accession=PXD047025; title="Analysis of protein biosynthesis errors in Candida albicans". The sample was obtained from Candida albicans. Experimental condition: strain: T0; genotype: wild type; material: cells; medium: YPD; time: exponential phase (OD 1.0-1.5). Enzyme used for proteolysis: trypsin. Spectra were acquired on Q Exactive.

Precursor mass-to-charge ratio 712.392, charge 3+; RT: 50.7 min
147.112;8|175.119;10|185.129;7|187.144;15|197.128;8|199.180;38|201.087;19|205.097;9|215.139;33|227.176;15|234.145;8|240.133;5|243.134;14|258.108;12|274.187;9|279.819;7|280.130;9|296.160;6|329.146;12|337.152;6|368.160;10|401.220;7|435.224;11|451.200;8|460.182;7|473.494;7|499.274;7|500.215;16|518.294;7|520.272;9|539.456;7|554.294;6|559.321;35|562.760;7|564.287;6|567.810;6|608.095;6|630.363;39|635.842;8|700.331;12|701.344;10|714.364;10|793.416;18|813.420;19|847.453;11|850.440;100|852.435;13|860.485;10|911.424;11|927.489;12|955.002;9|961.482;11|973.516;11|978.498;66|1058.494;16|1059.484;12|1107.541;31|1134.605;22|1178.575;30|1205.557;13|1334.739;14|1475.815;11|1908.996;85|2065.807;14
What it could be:
1) IIAEQFVSIHHNLLTNASK	90%
Chemical formula: C96H155N27O28
Monoisotopic mass: 2134.1535 Da
Share of listed intensity explained: 23%
From protein: prephenate dehydratase (PHA2, A0A1D8PJH8)
Location: 85-103
Species: Candida albicans
Stretches of unproven order: A3-I9, N12-L14, T15-A17
Matched peaks: 147.112 is y1+ | 199.180 is a2+ | 227.176 is b2+ | 234.145 is y2+ | 329.146 is internal AEQ | 401.220 is y4-H2O+ | 499.274 is y9++ | 520.272 is y5+ | 567.810 is y10++ | 860.485 is y8+ | 955.002 is y17++ | 1134.605 is y10+ | 1908.996 is y17+